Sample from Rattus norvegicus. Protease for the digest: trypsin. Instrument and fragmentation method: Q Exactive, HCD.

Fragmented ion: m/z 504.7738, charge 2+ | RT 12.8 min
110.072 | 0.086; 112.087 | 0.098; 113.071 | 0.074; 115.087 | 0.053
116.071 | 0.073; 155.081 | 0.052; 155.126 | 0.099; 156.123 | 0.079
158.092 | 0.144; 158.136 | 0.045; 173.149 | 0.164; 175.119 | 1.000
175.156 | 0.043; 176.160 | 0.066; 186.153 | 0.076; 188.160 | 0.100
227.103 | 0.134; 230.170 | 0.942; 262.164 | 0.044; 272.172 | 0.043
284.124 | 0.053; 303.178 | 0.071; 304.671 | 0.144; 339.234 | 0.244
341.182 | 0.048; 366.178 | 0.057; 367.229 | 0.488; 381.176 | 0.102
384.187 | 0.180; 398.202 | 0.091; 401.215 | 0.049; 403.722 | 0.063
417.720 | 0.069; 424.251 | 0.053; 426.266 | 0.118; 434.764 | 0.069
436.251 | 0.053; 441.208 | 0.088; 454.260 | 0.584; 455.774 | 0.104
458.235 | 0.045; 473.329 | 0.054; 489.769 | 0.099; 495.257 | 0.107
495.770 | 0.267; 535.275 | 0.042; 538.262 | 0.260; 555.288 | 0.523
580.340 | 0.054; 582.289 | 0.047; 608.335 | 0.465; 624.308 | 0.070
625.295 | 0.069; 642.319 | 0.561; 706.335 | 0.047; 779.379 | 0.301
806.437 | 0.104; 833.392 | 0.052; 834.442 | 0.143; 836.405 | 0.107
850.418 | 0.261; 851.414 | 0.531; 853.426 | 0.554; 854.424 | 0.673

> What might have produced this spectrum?
- (tmt)-HSPGPER [99%]

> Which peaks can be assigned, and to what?
immonium H = 110.072; immonium R-NH3 = 112.087; internal PG = 155.081; y1-NH3 = 158.092; y1 = 175.119; internal PE = 227.103; intact tag = 230.170; internal GPE = 284.124; b4++ = 304.671; a1 = 339.234; b1 = 367.229; internal PGPE = 381.176; y3-NH3 = 384.187; y3 = 401.215; b6++ = 417.720; a2 = 426.266; b2-H2O = 436.251; y4-NH3 = 441.208; b2 = 454.260; y4 = 458.235; p-H2O++ = 495.770; y5-NH3 = 538.262; y5 = 555.288; a4 = 580.340; b4 = 608.335; y6-H2O = 624.308; y6-NH3 = 625.295; y6 = 642.319

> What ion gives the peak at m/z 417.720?
For m/z 417.720, the assignment is b6++: the first 6 residues (HSPGPE), charge 2+.

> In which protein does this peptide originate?
CAP-Gly domain-containing linker protein 2 (Clip2, O55156), residues 922 to 928.

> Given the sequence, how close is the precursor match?
The calculated m/z is 504.7748, so the error is -2.1 ppm.